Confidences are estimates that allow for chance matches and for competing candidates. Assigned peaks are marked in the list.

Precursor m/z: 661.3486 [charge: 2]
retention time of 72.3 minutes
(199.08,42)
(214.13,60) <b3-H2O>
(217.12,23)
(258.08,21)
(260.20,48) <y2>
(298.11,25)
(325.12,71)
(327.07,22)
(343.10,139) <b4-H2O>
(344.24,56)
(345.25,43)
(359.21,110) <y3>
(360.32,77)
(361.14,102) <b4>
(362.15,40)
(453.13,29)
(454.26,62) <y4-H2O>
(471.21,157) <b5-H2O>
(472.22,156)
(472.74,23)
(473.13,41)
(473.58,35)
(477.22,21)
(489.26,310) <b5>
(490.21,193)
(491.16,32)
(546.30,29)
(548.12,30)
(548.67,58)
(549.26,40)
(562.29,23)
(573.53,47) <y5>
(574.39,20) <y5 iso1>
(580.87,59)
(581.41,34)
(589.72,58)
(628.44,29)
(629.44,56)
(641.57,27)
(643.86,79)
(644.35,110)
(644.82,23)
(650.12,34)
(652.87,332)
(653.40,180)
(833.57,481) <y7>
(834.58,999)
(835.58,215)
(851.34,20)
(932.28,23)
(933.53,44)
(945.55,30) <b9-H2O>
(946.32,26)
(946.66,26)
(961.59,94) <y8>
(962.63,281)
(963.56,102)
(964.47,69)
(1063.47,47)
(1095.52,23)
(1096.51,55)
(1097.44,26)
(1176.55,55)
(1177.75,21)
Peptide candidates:
  SGSEQPYTIVLK [near certain]
Modified residues: none | Formula: C59H96N14O20 | Theoretical neutral mass: 1320.6925 Da | Share of listed intensity explained: 28% | Backbone bonds with an ion: 5 of 11 | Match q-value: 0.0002 | From protein: Nucleoplasmin-like domain-containing protein (AB1Y20_005902, A0AB34J2Y4) | Protein's organism: Prymnesium parvum | Precursor neutral mass: 1320.683 Da

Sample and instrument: Material from Prymnesium parvum was analysed. Conditions of this sample: strain: 12B1; material: lyophilized cell pellet; extract: tryptic peptides (urea/SDS lysate). Proteins were digested with trypsin. Peptides were fragmented with CID and the spectra were recorded on Orbitrap Fusion. Fragment m/z values are accurate only to about 0.5.